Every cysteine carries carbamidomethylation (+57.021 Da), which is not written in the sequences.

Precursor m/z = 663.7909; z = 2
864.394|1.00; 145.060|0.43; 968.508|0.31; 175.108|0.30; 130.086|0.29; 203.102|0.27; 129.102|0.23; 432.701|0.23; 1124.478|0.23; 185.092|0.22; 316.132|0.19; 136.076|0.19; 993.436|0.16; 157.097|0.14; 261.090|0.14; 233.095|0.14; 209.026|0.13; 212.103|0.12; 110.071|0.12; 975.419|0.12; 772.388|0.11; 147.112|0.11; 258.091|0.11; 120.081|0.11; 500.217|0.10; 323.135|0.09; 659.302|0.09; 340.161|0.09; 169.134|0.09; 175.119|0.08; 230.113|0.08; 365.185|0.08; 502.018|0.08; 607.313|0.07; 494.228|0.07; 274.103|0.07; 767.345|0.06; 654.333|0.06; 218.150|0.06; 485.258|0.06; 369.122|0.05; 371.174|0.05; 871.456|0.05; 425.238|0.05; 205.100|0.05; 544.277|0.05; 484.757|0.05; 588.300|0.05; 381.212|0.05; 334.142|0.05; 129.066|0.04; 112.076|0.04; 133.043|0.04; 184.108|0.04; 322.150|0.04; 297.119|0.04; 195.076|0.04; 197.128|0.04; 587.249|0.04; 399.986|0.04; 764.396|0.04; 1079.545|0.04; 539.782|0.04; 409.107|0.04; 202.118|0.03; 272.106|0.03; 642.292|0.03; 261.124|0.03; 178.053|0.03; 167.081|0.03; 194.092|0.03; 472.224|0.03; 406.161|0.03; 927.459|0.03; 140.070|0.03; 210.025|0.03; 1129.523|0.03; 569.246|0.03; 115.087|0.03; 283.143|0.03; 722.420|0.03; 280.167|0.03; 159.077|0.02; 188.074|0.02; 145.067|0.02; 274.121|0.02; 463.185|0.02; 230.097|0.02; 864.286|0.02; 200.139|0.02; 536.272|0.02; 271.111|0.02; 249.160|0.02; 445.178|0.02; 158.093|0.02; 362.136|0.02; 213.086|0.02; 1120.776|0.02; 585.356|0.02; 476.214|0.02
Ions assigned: {"147.112": "y1 +K", "365.185": "y3 +SM", "494.228": "y4 +E", "607.313": "y5 +L", "767.345": "y6 +C", "864.394": "y7 +P", "432.701": "y7^2+", "993.436": "y8 +E", "1124.478": "y9 +M", "203.102": "b2 +TT", "334.142": "b3 +M", "463.185": "b4 +E", "129.102": "y1-H2O", "130.086": "y1-NH3", "261.124": "y2-NH3", "476.214": "y4-H2O", "975.419": "y8-H2O", "185.092": "b2-H2O", "316.132": "b3-H2O", "445.178": "b4-H2O", "175.108": "a2", "205.100": "internal TM-CO", "230.097": "internal PC-CO", "233.095": "internal TM", "258.091": "internal PC", "261.090": "internal ME", "274.121": "internal CL", "362.136": "internal TME", "371.174": "internal PCL", "500.217": "internal EPCL", "587.249": "internal PCLES", "133.043": "C(cam) immonium"}
What it could be: {"TTMEPCLESMK": "99%"}
Modifications: only the fixed ones
Calculated monoisotopic mass: 1325.5665 Da
Error: +0.5 ppm
Share of listed intensity explained: 53%
Observed mass: 1325.567 Da
Order not fixed by the main ion series: S9-M10

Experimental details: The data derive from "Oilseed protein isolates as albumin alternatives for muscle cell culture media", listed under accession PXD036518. Experimental condition: organism: Brassica napus; material: rapeseed protein isolate; extract: alkaline extraction, acid precipitation, soluble at pH 7.2, ultrafiltration 3 kDa. Enzymatic digestion was performed using trypsin. Setup: Orbitrap Exploris 480, HCD.